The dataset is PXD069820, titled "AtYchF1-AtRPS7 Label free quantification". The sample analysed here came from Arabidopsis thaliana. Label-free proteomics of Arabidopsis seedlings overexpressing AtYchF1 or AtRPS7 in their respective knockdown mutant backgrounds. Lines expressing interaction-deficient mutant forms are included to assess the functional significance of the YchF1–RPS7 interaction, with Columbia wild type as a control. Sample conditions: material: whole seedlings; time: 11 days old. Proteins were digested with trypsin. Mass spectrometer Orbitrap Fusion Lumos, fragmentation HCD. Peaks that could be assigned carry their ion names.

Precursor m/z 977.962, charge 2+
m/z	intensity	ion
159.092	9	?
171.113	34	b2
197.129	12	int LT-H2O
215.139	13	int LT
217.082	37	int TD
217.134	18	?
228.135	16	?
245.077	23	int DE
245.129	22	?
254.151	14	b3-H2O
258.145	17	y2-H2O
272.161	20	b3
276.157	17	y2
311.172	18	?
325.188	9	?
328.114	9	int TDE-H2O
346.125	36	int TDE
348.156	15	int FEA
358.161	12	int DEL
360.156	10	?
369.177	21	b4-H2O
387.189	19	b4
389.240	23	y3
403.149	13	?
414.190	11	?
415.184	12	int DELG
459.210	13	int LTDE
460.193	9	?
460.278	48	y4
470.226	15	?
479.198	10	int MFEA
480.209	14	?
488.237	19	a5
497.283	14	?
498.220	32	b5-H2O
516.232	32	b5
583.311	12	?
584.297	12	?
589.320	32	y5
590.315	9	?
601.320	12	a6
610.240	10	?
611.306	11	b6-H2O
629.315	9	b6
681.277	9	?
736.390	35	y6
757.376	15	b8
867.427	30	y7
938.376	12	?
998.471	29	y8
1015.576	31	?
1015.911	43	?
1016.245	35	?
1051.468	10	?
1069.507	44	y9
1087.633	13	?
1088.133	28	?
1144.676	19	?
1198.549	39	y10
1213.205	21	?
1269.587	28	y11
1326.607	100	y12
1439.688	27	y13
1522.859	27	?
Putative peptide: GLTDELGAEAMMFEALEK
Assignment confidence: 99%
Elemental formula: C84H135N19O30S2 | Share of listed intensity explained: 66% | Bond coverage: 15 of 17 | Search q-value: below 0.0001